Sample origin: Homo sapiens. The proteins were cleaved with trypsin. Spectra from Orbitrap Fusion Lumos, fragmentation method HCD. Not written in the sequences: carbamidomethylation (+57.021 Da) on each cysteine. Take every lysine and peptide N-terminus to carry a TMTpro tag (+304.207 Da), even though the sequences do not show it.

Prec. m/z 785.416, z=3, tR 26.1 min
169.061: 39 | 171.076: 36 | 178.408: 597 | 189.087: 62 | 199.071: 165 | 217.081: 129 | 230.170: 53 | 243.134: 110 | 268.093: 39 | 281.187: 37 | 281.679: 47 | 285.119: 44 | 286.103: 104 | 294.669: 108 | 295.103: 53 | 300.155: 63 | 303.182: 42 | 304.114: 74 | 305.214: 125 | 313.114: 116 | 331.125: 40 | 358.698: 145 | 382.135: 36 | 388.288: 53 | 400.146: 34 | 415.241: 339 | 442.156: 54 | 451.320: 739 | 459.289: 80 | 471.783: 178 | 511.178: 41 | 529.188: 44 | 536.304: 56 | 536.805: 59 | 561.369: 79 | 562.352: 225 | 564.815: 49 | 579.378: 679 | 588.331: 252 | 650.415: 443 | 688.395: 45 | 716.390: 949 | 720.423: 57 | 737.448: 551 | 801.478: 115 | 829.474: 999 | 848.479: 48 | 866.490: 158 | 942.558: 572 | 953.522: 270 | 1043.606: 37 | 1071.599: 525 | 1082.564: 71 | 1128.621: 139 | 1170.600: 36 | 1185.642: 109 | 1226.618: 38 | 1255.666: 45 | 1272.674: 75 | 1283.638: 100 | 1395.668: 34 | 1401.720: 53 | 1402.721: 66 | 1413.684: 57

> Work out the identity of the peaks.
{"y1": 451.320, "y2": 579.378, "y3": 650.415, "y4": 737.448, "y5": 866.490, "y6": 953.522, "y7": 1082.564, "y9": 1226.618, "y10": 1283.638, "b2": 459.289, "b3": 588.331, "b4": 716.390, "b5": 829.474, "b6": 942.558, "b7": 1071.599, "b8": 1128.621, "b9": 1185.642, "b10": 1272.674, "b11": 1401.720, "y2-H2O": 561.369, "y2-NH3": 562.352, "y2-NH3 2+": 281.679, "y4-NH3": 720.423, "y5-H2O": 848.479, "y11-NH3": 1395.668, "a4": 688.395, "a5": 801.478, "a7": 1043.606, "internal SE-CO": 189.087, "internal SE-H2O": 199.071, "internal SE": 217.081, "internal LE": 243.134, "internal SES-H2O": 286.103, "internal LEG": 300.155, "internal SES": 304.114, "internal EGGS": 331.125, "cleaved tag": 305.214, "b11 isotope": 1402.721}

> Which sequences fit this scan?
PGEQILEGGSESESAQK (very high)

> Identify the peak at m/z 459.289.
The peak at m/z 459.289 is the ion b2, which here means the first 2 residues (PG), charge 1+.

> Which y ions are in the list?
y1, y2, y3, y4, y5, y6, y7, y9 and y10.